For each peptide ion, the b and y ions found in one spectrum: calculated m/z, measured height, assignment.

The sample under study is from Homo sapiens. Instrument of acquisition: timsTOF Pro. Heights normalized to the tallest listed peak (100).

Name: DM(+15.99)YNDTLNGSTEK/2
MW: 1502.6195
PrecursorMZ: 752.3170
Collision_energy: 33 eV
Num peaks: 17
263.0696 74 b(2)
377.2031 47 y(3)
426.1329 49 b(3)
464.2351 47 y(4)
521.2566 79 y(5)
540.1759 46 b(4)
635.2995 42 y(6)
655.2028 76 b(5)
748.3835 100 y(7)
756.2505 30 b(6)
849.4312 53 y(8)
869.3345 8 b(7)
964.4582 62 y(9)
983.3775 35 b(8)
1078.5011 60 y(10)
1127.4310 21 b(10)
1241.5645 39 y(11)

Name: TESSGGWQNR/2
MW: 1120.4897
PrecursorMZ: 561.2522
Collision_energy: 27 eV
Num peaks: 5
603.2997 90 y(4)
660.3212 62 y(5)
717.3427 100 y(6)
804.3748 42 y(7)
891.4067 48 y(8)

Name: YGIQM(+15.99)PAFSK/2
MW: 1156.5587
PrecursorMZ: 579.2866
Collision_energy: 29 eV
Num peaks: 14
221.0921 61 b(2)
234.1448 67 y(2)
334.1761 66 b(3)
381.2133 41 y(3)
452.2504 51 y(4)
462.2347 87 b(4)
549.3031 45 y(5)
609.2701 46 b(5)
696.3385 100 y(6)
706.3229 47 b(6)
777.3600 38 b(7)
824.3971 52 y(7)
924.4284 32 b(8)
994.5026 29 y(9)

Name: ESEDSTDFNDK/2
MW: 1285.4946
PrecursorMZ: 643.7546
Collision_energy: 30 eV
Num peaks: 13
262.1397 90 y(2)
376.1827 73 y(3)
461.1514 63 b(4)
523.2511 49 y(4)
548.1835 51 b(5)
638.2780 51 y(5)
649.2311 33 b(6)
739.3257 100 y(6)
764.2581 61 b(7)
826.3577 37 y(7)
941.3847 68 y(8)
1070.4272 48 y(9)
1157.4594 26 y(10)

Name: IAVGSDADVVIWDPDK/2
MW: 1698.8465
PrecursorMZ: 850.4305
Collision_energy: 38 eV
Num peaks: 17
284.1969 47 b(3)
359.1925 44 y(3)
428.2504 37 b(5)
474.2195 48 y(4)
543.2773 61 b(6)
614.3144 100 b(7)
660.2988 87 y(5)
729.3414 31 b(8)
773.3828 56 y(6)
828.4098 35 b(9)
872.4512 45 y(7)
927.4782 46 b(10)
971.5197 46 y(8)
1086.5466 13 y(9)
1157.5837 6 y(10)
1359.6427 48 y(12)
1416.6642 66 y(13)

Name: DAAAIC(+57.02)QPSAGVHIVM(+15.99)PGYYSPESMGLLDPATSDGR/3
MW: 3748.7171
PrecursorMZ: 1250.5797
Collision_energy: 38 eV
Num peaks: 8
329.1456 51 b(4)
535.2471 32 y(5)
703.3369 54 y(7)
730.3188 54 b(7)
816.8803 87 y(16)^2
818.3639 100 y(8)
1180.0327 42 y(22)^2
1410.1455 63 b(27)^2

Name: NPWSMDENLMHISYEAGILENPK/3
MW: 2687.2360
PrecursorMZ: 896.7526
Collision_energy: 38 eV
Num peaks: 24
244.1656 57 y(2)
358.2085 98 y(3)
398.1823 100 b(3)
485.2143 7 b(4)
487.2511 51 y(4)
600.3351 92 y(5)
678.2790 90 b(11)^2
713.4192 37 y(6)
731.2817 39 b(6)
734.8210 63 b(12)^2
735.8830 40 y(13)^2
770.4407 59 y(7)
841.4778 62 y(8)
859.8687 59 b(14)^2
924.3900 50 b(15)^2
959.9086 56 b(16)^2
970.5204 17 y(9)
979.4880 16 y(17)^2
1037.0015 55 y(18)^2
1044.9613 43 b(18)^2
1133.5837 14 y(10)
1146.0377 47 y(20)^2
1166.0247 16 b(20)^2
1220.6157 38 y(11)

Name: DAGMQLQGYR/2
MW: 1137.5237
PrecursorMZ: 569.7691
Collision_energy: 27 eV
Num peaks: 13
244.0928 54 b(3)
338.1823 19 y(2)
375.1333 26 b(4)
395.2037 26 y(3)
503.1919 17 b(5)
523.2623 100 y(4)
616.2759 26 b(6)
636.3464 37 y(5)
744.3345 21 b(7)
764.4050 23 y(6)
801.3560 14 b(8)
895.4454 23 y(7)
952.4669 88 y(8)

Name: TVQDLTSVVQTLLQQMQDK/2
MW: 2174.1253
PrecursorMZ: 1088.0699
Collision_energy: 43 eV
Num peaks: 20
329.1819 54 b(3)
390.1983 36 y(3)
444.2089 98 b(4)
521.2388 61 y(4)
557.2930 95 b(5)
649.2974 82 y(5)
658.3406 100 b(6)
745.3727 70 b(7)
777.3560 40 y(6)
844.4411 72 b(8)
890.4400 68 y(7)
943.5095 52 b(9)
1003.5241 33 y(8)
1071.5681 35 b(10)
1104.5718 19 y(9)
1172.6157 34 b(11)
1232.6304 69 y(10)
1331.6987 70 y(11)
1517.7992 15 y(13)
1618.8469 18 y(14)

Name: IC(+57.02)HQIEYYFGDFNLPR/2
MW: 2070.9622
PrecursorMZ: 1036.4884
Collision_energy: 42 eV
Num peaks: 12
411.1809 100 b(3)
499.2987 53 y(4)
539.2395 45 b(4)
646.3671 37 y(5)
652.3235 21 b(5)
761.3940 36 y(6)
781.3661 57 b(6)
818.4155 47 y(7)
944.4294 67 b(7)
965.4839 33 y(8)
1128.5472 69 y(9)
1420.6532 14 y(11)